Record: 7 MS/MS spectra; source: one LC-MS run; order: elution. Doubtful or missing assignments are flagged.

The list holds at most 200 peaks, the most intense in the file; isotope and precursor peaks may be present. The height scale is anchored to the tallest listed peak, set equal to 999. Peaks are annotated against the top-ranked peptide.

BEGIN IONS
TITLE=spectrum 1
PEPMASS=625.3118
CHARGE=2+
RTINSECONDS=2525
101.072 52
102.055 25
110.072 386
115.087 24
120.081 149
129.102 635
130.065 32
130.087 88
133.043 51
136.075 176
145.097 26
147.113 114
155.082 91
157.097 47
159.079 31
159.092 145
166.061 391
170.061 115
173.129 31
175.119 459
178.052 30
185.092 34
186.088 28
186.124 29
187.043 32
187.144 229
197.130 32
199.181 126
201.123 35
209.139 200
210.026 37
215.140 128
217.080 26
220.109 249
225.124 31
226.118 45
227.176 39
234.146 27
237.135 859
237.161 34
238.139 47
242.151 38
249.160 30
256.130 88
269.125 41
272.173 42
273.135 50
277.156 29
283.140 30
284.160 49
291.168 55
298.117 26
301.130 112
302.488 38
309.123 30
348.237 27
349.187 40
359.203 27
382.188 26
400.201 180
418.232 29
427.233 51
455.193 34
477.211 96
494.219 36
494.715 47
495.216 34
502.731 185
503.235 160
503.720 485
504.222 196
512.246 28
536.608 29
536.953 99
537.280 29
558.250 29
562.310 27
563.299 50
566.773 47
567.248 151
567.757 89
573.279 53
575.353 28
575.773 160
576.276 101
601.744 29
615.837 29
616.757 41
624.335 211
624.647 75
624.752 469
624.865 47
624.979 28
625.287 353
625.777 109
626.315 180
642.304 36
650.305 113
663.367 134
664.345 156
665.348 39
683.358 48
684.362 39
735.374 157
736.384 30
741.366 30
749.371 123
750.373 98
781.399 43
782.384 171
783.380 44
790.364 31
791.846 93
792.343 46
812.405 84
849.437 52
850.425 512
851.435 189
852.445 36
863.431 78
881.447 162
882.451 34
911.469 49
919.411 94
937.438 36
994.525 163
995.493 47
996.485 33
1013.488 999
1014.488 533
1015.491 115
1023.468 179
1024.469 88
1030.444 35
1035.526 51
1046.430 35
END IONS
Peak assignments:
1013.49: y7
237.14: b2
1014.49: y7 isotope
850.43: y6
175.12: y1
110.07: immonium H
209.14: a2
851.44: y6 isotope
400.20: b3
136.08: immonium Y
575.77: y8^2
159.09: immonium W
749.37: y5
1015.49: y7 2nd isotope
650.31: y4
576.28: y8^2 isotope
750.37: y5 isotope
133.04: immonium C(cam)
238.14: b2 isotope
566.77: y8-H2O^2
995.49: y7-H2O
852.45: y6 2nd isotope
382.19: b3-H2O
Hits:
1. VHYTVC[Carbamidomethyl]IW[Oxidation]R | more likely than not, 75%

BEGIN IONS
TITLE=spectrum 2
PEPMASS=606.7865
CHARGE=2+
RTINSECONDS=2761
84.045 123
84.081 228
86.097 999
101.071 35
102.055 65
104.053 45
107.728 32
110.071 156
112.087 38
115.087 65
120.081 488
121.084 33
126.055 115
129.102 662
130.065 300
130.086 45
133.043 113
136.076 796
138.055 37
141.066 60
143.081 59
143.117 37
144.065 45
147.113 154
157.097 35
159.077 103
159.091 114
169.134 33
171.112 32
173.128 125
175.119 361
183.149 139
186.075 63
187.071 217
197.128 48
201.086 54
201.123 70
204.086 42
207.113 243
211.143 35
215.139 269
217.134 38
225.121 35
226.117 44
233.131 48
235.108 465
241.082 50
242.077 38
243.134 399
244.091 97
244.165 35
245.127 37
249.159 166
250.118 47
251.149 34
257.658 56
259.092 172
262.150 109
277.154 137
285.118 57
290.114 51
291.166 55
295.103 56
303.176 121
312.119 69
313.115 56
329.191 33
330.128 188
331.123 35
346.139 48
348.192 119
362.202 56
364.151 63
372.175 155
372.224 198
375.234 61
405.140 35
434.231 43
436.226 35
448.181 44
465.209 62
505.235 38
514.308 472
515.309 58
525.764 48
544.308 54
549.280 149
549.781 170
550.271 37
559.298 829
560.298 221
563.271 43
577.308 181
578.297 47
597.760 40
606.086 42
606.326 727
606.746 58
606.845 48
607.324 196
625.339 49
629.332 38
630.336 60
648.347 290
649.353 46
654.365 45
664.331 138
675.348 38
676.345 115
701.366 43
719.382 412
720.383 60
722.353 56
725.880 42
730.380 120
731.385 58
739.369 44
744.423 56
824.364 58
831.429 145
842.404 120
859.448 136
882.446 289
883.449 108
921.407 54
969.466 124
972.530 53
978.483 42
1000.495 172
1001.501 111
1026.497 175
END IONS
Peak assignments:
86.10: immonium L/I
559.30: y4-H2O
136.08: immonium Y
719.38: y6
175.12: y1
648.35: y5
882.45: y7
560.30: y4-H2O isotope
187.07: b2
577.31: y4
1026.50: y9
159.09: immonium W
262.15: y2
883.45: y7 isotope
159.08: a2
244.09: b3
375.23: y3
630.34: y5-H2O
720.38: y6 isotope
313.12: b4-H2O
649.35: y5 isotope
701.37: y6-H2O
112.09: immonium R-NH3
505.24: y9-NH3^2
245.13: y2-NH3
331.12: b4
Hits:
1. ADGSYAAW[Oxidation]LSR | highly likely, 90%
Molecular formula: C53H77N15O18
Mass error: +1.1 ppm
Residues the ladder does not order: A1-D2

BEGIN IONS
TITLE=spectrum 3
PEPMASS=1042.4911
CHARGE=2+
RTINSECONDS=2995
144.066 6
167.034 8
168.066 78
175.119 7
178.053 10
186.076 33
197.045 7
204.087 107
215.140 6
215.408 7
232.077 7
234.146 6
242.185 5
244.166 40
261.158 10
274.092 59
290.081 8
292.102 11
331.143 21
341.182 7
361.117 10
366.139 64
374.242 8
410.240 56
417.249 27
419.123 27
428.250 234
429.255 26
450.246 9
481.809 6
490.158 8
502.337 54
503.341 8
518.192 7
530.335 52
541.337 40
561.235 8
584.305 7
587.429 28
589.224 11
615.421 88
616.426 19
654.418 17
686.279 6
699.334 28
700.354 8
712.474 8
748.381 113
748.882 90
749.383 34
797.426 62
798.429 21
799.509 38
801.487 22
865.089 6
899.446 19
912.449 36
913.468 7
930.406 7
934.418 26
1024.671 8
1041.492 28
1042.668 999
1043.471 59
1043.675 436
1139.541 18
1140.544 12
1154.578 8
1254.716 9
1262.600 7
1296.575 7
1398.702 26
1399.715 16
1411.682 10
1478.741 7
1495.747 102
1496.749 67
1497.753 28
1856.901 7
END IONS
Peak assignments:
748.38: y14^2
1495.75: y14
748.88: y14^2 isotope
1496.75: y14 isotope
797.43: y8
912.45: y9
749.38: y14^2 2nd isotope
1497.75: y14 2nd isotope
699.33: int PPFIEN[Deamidated]
419.12: int C[Carbamidomethyl]EE
1398.70: y13
798.43: y8 isotope
331.14: b3
1399.72: y13 isotope
589.22: b5
361.12: int AC[Carbamidomethyl]E
561.24: a5
490.16: int AC[Carbamidomethyl]EE
1154.58: y11
1478.74: y14-NH3
930.41: b8
584.31: int PPFIE
234.15: y2
686.28: b6
Hits:
1. VAC[Carbamidomethyl]EEPPFIEN[Deamidated]GAANLHSK | highly likely, 90%
Molecular formula: C90H138N24O31S
Mass error: -0.2 ppm
Residues the ladder does not order: V1-C3, P7-F8, I9-E10, G12-H17, S18-K19

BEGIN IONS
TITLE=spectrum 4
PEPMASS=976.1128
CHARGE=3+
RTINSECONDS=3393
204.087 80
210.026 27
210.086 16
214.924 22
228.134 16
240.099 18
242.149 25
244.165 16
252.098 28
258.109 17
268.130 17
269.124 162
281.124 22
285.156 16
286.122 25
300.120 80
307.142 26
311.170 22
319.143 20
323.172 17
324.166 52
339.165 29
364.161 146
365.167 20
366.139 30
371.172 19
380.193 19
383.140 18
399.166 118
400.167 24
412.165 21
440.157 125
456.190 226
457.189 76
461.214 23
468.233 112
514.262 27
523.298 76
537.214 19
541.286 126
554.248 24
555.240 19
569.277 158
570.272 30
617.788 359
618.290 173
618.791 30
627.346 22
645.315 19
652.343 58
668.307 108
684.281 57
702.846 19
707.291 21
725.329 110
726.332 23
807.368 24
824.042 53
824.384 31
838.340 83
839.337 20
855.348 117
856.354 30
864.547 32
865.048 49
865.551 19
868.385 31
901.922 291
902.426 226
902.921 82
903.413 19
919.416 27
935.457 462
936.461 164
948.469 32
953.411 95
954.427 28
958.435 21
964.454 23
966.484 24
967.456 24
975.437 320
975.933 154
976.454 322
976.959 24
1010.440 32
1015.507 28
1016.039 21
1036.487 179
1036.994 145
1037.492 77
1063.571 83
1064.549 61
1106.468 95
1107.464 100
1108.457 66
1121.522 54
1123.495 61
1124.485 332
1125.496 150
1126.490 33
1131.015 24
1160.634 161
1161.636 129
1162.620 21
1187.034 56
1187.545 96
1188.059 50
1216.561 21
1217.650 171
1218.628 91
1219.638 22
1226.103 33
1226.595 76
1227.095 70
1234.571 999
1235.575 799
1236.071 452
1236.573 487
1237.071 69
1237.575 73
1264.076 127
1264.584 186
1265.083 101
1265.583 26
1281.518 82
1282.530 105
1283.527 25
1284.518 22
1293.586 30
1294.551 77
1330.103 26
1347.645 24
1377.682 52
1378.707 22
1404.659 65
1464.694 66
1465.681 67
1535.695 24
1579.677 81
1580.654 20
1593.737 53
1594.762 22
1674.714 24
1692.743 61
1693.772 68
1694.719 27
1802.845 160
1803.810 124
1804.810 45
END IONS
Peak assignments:
948.47: b8-H2O
966.48: b8
807.37: y6
311.17: b3-H2O
645.32: b5
Hits:
1. KAEC[Carbamidomethyl]RAIHC[Carbamidomethyl]PRPHDFEN[Deamidated]GEYWPR | less likely, 25%
2. KAEC[Carbamidomethyl]RAIHC[Carbamidomethyl]PRPHDFENGEYWPR selected as M+1 | less likely, 5%
Deamidation and a 13C precursor both add about 1 Da.

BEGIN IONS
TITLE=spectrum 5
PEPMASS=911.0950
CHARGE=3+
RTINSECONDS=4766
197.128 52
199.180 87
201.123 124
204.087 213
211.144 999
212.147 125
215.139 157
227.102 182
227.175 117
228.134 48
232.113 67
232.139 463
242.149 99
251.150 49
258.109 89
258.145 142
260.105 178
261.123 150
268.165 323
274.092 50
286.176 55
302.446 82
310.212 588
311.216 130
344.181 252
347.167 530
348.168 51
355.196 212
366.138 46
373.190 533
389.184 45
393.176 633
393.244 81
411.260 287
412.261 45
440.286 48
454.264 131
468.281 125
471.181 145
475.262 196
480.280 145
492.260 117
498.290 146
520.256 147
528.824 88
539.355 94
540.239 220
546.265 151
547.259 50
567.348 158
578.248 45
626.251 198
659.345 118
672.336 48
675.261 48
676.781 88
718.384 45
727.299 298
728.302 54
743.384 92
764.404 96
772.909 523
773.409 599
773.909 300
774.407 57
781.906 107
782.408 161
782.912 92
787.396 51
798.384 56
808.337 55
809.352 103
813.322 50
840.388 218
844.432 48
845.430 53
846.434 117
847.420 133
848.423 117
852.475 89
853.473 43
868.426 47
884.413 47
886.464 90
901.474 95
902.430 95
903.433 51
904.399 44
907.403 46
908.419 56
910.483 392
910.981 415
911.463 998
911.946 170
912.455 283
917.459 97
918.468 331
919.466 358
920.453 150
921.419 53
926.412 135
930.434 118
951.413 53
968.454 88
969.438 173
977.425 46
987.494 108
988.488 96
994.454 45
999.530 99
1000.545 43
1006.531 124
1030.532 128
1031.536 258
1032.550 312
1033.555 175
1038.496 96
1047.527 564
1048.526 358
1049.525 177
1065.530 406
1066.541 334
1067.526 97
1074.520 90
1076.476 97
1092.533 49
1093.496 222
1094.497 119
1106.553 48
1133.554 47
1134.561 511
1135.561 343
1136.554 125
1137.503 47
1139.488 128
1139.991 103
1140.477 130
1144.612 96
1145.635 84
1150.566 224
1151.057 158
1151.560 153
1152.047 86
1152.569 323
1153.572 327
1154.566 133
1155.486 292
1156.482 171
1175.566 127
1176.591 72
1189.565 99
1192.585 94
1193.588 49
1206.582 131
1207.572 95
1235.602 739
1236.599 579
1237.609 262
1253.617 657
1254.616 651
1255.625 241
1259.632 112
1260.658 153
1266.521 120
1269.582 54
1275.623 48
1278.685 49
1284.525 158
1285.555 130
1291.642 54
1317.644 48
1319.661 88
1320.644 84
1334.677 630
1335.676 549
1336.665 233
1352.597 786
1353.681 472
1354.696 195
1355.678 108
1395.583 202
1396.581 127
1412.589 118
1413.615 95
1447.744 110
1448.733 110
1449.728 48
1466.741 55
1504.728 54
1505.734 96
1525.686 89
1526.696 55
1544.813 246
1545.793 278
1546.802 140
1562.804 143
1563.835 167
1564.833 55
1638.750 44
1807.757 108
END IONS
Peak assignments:
347.17: y3
232.14: y2
268.17: b3-H2O
727.30: y6
1155.49: y10
1093.50: b9
840.39: y7
1395.58: y12-NH3
626.25: y5
475.26: y4
969.44: y8
1156.48: y10 isotope
1284.53: y11
1206.58: b10
1396.58: y12-NH3 isotope
1266.52: y11-H2O
1094.50: b9 isotope
1412.59: y12
930.43: b8
1447.74: b12
1189.57: b10-NH3
1076.48: b9-NH3
1525.69: y13
1319.66: b11
798.38: b7-H2O
1526.70: y13 isotope
286.18: b3
728.30: y6 isotope
951.41: y8-H2O
348.17: y3 isotope
578.25: y10^2
1638.75: y14
Hits:
1. VSVLC[Carbamidomethyl]QENYLIQEGEEITC[Trioxidation]KDGR | highly likely, 85%
Molecular formula: C112H183N31O44S2
Mass error: +5.7 ppm
Residues the ladder does not order: V1-V3, L4-N8, G14-E15, G22-R23

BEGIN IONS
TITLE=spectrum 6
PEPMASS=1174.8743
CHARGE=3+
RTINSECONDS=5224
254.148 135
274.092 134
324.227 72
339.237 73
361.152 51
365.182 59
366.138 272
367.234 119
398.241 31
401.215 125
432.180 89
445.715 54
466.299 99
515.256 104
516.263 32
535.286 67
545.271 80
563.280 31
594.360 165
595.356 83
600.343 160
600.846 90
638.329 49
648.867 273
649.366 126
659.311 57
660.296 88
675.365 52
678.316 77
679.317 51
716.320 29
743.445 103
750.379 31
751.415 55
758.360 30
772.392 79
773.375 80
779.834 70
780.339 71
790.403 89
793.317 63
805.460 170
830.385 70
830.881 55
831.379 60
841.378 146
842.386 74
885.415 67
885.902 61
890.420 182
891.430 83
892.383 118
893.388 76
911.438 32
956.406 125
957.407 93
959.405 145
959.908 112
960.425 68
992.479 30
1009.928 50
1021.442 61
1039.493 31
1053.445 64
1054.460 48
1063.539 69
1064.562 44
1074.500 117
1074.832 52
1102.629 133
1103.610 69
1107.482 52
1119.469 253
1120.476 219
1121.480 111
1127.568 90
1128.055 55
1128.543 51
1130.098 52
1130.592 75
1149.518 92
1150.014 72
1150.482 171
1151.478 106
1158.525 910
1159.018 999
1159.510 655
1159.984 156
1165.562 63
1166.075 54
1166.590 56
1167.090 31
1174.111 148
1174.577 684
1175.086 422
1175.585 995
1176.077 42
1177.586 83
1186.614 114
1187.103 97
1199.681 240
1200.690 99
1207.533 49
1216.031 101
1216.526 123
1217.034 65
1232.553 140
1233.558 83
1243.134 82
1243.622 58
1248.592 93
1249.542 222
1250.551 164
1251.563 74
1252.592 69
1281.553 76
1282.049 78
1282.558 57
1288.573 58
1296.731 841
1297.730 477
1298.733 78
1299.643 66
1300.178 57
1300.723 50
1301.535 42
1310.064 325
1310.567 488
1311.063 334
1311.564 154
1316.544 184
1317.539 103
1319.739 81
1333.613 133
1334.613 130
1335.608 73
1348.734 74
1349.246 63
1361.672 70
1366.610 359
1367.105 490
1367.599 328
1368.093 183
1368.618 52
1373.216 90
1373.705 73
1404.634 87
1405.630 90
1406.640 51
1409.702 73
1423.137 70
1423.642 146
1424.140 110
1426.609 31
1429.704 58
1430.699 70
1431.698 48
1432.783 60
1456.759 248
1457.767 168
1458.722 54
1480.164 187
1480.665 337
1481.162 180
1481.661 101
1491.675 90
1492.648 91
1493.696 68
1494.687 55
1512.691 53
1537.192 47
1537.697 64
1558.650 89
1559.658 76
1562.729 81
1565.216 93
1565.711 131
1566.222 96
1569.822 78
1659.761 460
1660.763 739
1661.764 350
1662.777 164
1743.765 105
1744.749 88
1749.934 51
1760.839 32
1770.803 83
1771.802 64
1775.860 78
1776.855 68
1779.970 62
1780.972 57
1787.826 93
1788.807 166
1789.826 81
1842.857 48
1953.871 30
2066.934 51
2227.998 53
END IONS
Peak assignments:
1159.02: y19^2 isotope
1158.53: y19^2
1159.51: y19^2 2nd isotope
1367.11: y23^2 isotope
1310.57: y22^2 isotope
1366.61: y23^2
1480.67: y25^2 isotope
1311.06: y22^2 2nd isotope
1367.60: y23^2 2nd isotope
1310.06: y22^2
1480.16: y25^2
1368.09: y23^2 3rd isotope
890.42: y7
1481.16: y25^2 2nd isotope
1150.48: y9-NH3
1311.56: y22^2 3rd isotope
1423.64: y24^2 isotope
959.41: y15^2
1565.71: y27^2 isotope
1216.53: y20^2 isotope
959.91: y15^2 isotope
1424.14: y24^2 2nd isotope
1151.48: y9-NH3 isotope
1481.66: y25^2 3rd isotope
1216.03: y20^2
1566.22: y27^2 2nd isotope
1565.22: y27^2
1149.52: y9-H2O
790.40: b8
1558.65: y12
432.18: b5-H2O
660.30: b7-NH3
891.43: y7 isotope
545.27: b6-H2O
773.38: b8-NH3
772.39: b8-H2O
1282.05: y21^2 isotope
1559.66: y12 isotope
1281.55: y21^2
780.34: y12^2 isotope
779.83: y12^2
1423.14: y24^2
535.29: a6
1217.03: y20^2 2nd isotope
1053.45: y17^2
659.31: b7-H2O
1282.56: y21^2 2nd isotope
445.72: y7^2
1009.93: y16^2
1207.53: y20-NH3^2
1301.54: y22-NH3^2
563.28: b6
1426.61: y11-NH3
Hits:
1. TAGYGINILGMDPLSTPFDN[Deamidated]EFYNGLC[Carbamidomethyl]NRDR selected as M+1 | highly likely, 90%
Molecular formula: C153H229N41O51S2
Residues the ladder does not order: T1-Y4, G5-I6, P13-L14, P17-D19, N20-N24, G25-R31

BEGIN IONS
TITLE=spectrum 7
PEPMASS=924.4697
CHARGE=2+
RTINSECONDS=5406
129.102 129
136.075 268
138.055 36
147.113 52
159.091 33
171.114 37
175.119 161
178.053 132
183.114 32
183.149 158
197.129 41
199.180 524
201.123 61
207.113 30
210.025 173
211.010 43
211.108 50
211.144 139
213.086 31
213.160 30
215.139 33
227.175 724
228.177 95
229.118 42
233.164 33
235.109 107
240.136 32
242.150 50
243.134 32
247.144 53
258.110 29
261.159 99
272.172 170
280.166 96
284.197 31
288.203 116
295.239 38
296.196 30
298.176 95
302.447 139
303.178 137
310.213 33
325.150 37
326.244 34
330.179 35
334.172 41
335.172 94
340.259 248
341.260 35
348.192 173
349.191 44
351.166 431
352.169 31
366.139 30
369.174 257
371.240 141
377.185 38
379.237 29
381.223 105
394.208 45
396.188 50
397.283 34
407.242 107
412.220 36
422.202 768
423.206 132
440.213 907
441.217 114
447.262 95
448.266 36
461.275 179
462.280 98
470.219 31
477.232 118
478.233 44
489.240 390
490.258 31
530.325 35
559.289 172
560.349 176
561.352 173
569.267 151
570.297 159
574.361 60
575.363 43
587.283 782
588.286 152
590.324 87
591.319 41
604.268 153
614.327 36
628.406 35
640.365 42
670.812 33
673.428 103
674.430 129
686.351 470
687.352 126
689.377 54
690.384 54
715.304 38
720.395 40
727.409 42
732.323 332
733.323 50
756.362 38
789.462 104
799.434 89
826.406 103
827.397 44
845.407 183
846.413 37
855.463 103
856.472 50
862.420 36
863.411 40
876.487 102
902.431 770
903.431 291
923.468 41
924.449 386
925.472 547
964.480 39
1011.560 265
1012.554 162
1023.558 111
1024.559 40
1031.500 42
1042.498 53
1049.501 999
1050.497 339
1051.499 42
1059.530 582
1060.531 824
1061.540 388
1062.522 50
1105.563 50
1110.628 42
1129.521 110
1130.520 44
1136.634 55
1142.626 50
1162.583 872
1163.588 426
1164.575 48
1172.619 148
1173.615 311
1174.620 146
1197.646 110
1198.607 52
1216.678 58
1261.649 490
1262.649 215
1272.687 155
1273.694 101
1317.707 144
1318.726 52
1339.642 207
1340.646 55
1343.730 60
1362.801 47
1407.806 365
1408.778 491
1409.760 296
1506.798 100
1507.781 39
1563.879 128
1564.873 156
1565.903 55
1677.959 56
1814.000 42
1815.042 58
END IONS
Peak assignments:
1049.50: y9
440.21: b5
1162.58: y10
587.28: b6
902.43: y8
422.20: b5-H2O
1261.65: y11
686.35: b7
351.17: b4-H2O
1163.59: y10 isotope
489.24: y4
1050.50: y9 isotope
732.32: y6
903.43: y8 isotope
369.17: b4
1262.65: y11 isotope
845.41: y7
559.29: a6
175.12: y1
604.27: y5
588.29: b6 isotope
569.27: b6-H2O
303.18: y2
423.21: b5-H2O isotope
687.35: b7 isotope
441.22: b5 isotope
261.16: int IF
799.43: b8
201.12: a2
247.14: int FV
733.32: y6 isotope
242.15: int IQ
211.11: b2-H2O
827.40: y7-H2O
1031.50: y9-H2O
1051.50: y9 2nd isotope
229.12: b2
715.30: y6-NH3
171.11: int GI
846.41: y7 isotope
412.22: a5
233.16: int IF-CO
352.17: b4-H2O isotope
213.16: int VI
258.11: int EQ
Hits:
1. VEGT[Dehydrated]AFVIFGIQDGEQR | about even, 50%
2. VE[Dehydrated]GTAFVIFGIQDGEQR | less likely, 35%
Too few site-determining ions to place the modification firmly.

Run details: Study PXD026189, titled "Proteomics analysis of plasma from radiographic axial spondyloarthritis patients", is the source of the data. Material from Homo sapiens was analysed. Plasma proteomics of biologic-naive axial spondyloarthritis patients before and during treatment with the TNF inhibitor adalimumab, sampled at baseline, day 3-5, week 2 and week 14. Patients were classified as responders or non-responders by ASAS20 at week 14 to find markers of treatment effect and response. Sample conditions: material: depleted plasma; treatment: adalimumab; clinical group: axial spondyloarthritis, non-responder. Proteins were subjected to digestion with trypsin. Tandem mass spectra were obtained on Q Exactive HF.